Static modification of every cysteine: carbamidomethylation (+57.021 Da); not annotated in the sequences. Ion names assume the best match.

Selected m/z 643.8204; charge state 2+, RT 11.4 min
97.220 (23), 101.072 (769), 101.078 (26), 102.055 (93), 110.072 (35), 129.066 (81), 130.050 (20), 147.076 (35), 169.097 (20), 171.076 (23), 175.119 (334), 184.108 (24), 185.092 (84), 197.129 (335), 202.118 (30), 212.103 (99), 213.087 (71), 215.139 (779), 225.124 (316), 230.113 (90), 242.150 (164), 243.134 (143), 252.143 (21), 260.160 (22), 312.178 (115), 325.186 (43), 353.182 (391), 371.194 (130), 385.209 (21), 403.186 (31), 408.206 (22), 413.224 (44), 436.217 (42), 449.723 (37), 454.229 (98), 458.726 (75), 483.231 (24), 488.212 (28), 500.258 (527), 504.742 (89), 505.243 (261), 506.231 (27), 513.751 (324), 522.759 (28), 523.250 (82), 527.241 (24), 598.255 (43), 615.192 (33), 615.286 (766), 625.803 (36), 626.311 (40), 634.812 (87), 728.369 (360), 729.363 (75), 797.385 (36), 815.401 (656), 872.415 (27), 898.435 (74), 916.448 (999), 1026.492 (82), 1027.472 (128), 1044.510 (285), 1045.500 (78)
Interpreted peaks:
  175.12 y1
  312.18 y2
  413.22 y3
  500.26 y4
  615.29 y5
  728.37 y6
  815.40 y7
  408.21 y7²⁺
  916.45 y8
  458.73 y8²⁺
  1044.51 y9
  522.76 y9²⁺
  243.13 b2
  371.19 b3
  483.23 y4-NH3
  598.26 y5-NH3
  797.39 y7-H2O
  898.44 y8-H2O
  449.72 y8-H2O²⁺
  1026.49 y9-H2O
  1027.47 y9-NH3
  513.75 y9-H2O²⁺
  225.12 b2-H2O
  353.18 b3-H2O
  454.23 b4-H2O
  102.06 a1
  215.14 a2
  634.81 p-H2O²⁺
  202.12 internal-QT-CO
  212.10 internal-QT-H2O
  230.11 internal-QT
  242.15 internal-LQ
  403.19 internal-SIDS
  101.07 Q immonium
  110.07 H immonium
Proposed peptides: {"ELQTSIDSTHR": 0.99}
Molecular formula: C52H87N17O21; Matched intensity: 83%; Backbone bonds with an ion: 9 of 10; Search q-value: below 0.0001; Protein: Xaa-Pro aminopeptidase (pepP, Q1DAR8); Position in protein: 245-255; Neutral mass: 1285.626 Da

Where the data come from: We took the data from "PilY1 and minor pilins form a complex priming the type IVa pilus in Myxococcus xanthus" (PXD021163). This one is from Myxococcus xanthus DK 1622. Proteolysis: trypsin. The spectra were recorded on Q Exactive.